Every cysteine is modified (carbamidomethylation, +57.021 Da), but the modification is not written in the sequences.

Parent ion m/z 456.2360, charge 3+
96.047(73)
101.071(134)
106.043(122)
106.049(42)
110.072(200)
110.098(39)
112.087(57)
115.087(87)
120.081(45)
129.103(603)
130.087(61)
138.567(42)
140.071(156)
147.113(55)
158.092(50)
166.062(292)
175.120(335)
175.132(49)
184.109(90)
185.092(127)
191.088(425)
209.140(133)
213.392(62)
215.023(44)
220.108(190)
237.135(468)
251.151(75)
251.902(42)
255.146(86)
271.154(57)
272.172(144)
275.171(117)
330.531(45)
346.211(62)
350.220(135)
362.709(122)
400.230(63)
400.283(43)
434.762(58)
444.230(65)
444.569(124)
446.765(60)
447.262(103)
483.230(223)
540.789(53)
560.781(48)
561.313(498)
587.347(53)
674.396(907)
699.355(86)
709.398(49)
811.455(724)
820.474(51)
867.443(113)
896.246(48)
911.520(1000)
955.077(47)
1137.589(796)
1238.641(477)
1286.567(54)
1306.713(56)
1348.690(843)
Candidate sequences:
- QTGGRPAGGGQQPR [99%]
Modified residues: none | Monoisotopic mass: 1365.6862 Da | Matched intensity: 24% | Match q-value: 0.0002 | Protein match: Membrane protein insertase YidC (yidC1, A0ABY3Z241) | Taxon: Streptomyces rimosus | Measured neutral mass: 1365.686 Da
Peak assignments: y12 = 1137.589; y13 = 1238.641; y1 = 175.120; b5-NH3 = 483.230; y2 = 272.172; a1 = 101.071; y9 = 867.443; y7 = 699.355; y2-NH3 = 255.146; y3 = 400.230; int. GGR = 271.154; immonium R-NH3 = 112.087; y11²⁺ = 540.789; y1-NH3 = 158.092; y12-NH3²⁺ = 560.781

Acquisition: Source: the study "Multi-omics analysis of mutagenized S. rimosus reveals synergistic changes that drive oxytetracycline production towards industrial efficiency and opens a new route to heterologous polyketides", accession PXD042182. Organism: Streptomyces rimosus subsp. rimosus. Conditions of this sample: material: cells. The protease used was trypsin. Spectra from Q Exactive HF. Processing: isotope clusters collapsed and converted to charge 1; other peaks left as measured.